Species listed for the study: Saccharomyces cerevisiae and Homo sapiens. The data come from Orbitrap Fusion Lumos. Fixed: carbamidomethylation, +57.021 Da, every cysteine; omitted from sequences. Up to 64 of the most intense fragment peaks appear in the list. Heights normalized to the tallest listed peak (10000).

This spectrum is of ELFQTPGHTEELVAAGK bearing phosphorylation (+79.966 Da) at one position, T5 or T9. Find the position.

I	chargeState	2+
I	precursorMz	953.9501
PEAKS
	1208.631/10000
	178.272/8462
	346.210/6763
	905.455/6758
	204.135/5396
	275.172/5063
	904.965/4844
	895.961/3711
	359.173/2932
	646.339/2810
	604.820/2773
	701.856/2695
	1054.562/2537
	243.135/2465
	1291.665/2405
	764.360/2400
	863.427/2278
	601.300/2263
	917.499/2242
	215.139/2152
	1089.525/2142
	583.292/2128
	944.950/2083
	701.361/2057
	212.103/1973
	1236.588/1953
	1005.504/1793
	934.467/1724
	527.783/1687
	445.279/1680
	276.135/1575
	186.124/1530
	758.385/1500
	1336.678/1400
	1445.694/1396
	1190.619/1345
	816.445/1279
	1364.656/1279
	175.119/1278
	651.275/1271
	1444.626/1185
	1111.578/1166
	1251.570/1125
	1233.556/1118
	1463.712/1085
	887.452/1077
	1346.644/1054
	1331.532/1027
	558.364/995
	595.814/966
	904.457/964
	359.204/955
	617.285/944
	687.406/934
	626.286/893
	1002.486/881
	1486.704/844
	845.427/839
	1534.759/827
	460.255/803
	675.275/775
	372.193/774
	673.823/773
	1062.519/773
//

There is a fit between y12++ at 604.820, y10 at 1054.562 and y12 at 1208.631 and T5, and none between y12++ at 604.820, y10 at 1054.562 and y12 at 1208.631 and T9. The answer is T5, corresponding to ELFQT[Phospho]PGHTEELVAAGK.

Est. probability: 99%
Identified fragments: y2-H2O (186.124) | y2 (204.135) | a2 (215.139) | b2 (243.135) | y3 (275.172) | int FQ (276.135) | y4 (346.210) | b3-H2O (372.193) | y5 (445.279) | y10++ (527.783) | y6 (558.364) | y12-H2O++ (595.814) | b5-H3PO4 (601.300) | y12++ (604.820) | b11-H3PO4++ (626.286) | y13-H3PO4++ (646.339) | int PGHTEE (651.275) | b11++ (675.275) | y7 (687.406) | y8 (816.445) | precursor-H3PO4++ (904.965) | precursor-H3PO4++ iso1 (905.455) | y9 (917.499) | precursor-H2O++ (944.950) | y10 (1054.562) | y11 (1111.578) | y12-H2O (1190.619) | y12 (1208.631) | b11-H3PO4 (1251.570) | y13-H3PO4 (1291.665) | b11-H2O (1331.532) | b12-H3PO4 (1364.656) | b12-H2O (1444.626) | b13-H3PO4 (1463.712) | b14-H3PO4 (1534.759)